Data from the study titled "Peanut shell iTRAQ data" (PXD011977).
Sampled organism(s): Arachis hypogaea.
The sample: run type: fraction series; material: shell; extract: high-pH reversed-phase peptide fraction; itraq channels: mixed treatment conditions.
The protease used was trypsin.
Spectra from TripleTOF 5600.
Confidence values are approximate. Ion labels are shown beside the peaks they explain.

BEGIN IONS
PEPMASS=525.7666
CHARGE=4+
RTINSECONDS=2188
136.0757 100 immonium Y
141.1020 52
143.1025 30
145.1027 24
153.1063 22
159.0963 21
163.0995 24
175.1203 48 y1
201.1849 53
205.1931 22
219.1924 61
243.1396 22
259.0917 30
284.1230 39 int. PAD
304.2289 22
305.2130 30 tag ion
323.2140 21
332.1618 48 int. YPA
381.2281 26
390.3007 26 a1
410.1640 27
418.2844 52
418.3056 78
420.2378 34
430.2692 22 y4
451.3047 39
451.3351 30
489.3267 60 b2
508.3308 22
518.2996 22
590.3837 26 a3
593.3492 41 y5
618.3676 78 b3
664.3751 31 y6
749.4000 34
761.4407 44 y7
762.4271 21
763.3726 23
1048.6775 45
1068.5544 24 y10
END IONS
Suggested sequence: (+304.21)-LAEMPADSGYPAYLAAR
Confidence: almost certain, 99%
Alternative assignments: none close
PTMs: an iTRAQ 8-plex tag on the N-terminus
Calculated monoisotopic mass: 2099.0664 Da
Intensity explained: 42%
Cleavages seen: 8 of 16
From protein: V-type proton ATPase catalytic subunit A (Ahy_A04g021649, A0A445DLJ6)
Location: 452-468
Organism: Arachis hypogaea
Measured neutral mass: 2099.037 Da
Stretches of unproven order: L1-A2, M4-D7, S8-Y10, L14-A16